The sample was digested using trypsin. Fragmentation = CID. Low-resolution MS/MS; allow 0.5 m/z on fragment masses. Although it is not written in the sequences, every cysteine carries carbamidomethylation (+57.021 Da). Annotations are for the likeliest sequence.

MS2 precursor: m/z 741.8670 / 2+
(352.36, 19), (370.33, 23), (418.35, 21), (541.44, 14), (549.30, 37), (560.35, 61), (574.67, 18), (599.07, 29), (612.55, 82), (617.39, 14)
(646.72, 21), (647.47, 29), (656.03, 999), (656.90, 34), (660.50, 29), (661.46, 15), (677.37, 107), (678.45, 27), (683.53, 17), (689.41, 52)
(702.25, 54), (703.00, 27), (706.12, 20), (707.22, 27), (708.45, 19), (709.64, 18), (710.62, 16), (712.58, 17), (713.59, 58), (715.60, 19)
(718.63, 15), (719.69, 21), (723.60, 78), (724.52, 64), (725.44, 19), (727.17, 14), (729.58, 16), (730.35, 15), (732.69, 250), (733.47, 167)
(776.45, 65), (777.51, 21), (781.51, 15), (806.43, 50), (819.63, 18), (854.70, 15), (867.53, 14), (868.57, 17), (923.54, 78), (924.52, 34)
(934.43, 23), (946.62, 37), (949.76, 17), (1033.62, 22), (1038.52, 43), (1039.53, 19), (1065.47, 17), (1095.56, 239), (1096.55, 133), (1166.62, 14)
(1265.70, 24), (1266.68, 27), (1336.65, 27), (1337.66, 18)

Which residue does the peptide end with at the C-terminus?
K, that is, lysine.

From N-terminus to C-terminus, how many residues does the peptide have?
14 residues.

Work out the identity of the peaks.
418.35 = y_4 | 549.30 = y_5 +M | 677.37 = y_6 +Q | 776.45 = y_7 +V | 923.54 = y_8 +F | 1038.52 = y_9 +D | 1095.56 = y_10 +G | 612.55 = y_11++ +K | 656.03 = y_12++ +S | 713.59 = y_13++ +D | 560.35 = b_6 | 707.22 = b_7 +F | 806.43 = b_8 +V | 934.43 = b_9 +Q | 1065.47 = b_10 +M | 1265.70 = b_12 +TV | 1336.65 = b_13 +A | 370.33 = b_4-H2O | 689.41 = b_7-H2O | 732.69 = parent-H2O++ | 678.45 = y_6 iso1 | 777.51 = y_7 iso1 | 924.52 = y_8 iso1 | 1039.53 = y_9 iso1 | 1096.55 = y_10 iso1 | 1337.66 = b_13 iso1

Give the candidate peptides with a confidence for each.
GDSKGDFVQMTVAK
Conf.: very strong
Alternatives: none close

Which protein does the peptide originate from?
Uncharacterized protein (A0A8W8LF34), residues 240 to 253; the same sequence is also encoded elsewhere (other genes: 2).

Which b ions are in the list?
b6, b7, b8, b9, b10, b12 and b13.